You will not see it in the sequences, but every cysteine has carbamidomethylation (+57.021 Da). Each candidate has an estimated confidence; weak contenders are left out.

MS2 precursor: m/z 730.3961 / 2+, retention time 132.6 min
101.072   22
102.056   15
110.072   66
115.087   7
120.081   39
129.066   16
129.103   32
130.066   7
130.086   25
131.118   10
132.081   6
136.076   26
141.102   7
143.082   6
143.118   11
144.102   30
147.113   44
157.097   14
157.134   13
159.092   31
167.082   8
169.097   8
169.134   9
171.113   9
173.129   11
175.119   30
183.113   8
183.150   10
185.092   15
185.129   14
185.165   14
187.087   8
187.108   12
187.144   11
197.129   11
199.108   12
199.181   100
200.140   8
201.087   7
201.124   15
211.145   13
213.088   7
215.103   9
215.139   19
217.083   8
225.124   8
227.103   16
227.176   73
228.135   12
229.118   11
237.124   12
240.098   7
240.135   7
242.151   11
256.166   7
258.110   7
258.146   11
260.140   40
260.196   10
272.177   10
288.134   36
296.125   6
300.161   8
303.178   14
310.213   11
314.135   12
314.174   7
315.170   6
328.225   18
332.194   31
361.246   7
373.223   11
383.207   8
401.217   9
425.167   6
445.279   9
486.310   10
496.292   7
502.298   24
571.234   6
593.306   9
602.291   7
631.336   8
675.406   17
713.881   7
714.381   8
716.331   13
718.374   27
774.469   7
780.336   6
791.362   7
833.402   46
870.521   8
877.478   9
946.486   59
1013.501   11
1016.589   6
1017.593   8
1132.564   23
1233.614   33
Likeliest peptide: ILTWLDSEGLGQK
Confidence: confident
Formula: C66H106N16O21
Monoisotopic mass: 1458.7718 Da
Error: +4.0 ppm
Explained intensity: 42%
Backbone bonds with an ion: 10 of 12
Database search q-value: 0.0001
Protein match: Phosphatidylserine synthase (pssy-2, O18143)
Species: Caenorhabditis elegans
Order not shown by the fragments: G11-Q12
Assigned peaks: a2 at 199.18, b2 at 227.18, y9 at 946.49, y8 at 833.40, y1 at 147.11, y11 at 1233.61, y1-H2O at 129.10, immonium W at 159.09, y3 at 332.19, y7 at 718.37, y1-NH3 at 130.09, y5 at 502.30, y10 at 1132.56, immonium Q at 101.07, b3 at 328.23, immonium E at 102.06, internal-GLG at 228.14, b3-H2O at 310.21, y2-NH3 at 258.15, y4 at 445.28, internal-LTW at 401.22, internal-LTW-H2O at 383.21, y6 at 631.34, b4-H2O at 496.29, y3-NH3 at 315.17

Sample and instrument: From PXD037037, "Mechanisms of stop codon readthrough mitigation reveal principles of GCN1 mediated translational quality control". Species in the dataset: Caenorhabditis elegans and Homo sapiens. The digestion used trypsin. Instrument = Q Exactive HF; fragmentation = HCD.